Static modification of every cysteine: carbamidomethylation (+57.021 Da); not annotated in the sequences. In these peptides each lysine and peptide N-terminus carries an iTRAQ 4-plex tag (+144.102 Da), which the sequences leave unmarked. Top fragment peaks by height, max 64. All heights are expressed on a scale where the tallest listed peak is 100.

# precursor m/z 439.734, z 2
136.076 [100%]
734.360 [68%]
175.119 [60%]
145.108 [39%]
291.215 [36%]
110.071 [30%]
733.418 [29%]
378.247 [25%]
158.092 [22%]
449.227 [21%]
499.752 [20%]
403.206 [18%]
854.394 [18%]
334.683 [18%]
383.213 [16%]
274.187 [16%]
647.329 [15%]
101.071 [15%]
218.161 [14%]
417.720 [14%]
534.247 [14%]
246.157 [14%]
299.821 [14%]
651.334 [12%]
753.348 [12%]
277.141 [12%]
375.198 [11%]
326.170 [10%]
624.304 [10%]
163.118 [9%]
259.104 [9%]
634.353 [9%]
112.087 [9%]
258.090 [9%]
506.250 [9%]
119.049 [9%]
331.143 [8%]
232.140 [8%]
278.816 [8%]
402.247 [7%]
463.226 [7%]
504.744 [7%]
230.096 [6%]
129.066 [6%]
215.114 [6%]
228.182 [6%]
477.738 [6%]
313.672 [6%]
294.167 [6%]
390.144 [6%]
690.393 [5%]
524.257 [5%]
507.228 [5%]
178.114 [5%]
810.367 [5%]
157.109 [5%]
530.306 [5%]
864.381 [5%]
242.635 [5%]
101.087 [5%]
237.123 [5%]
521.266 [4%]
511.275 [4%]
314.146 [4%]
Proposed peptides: {"SGNMLGR": "medium, 80%", "SGMNVAR": "very low, 15%"}
The fragments do not clearly separate these candidates.
Interpreted peaks (top candidate): 112.087 imm(R-NH3); 145.108 intact tag; 157.109 y1-H2O+; 158.092 y1-NH3+; 175.119 y1+; 215.114 y2-NH3+; 232.140 b1+; 403.206 b3+; 506.250 a4+; 534.247 b4+; 647.329 b5+

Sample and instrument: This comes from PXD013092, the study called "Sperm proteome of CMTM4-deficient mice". Source organism: Mus musculus. Proteins were subjected to digestion with trypsin. Instrument for these spectra: Q Exactive.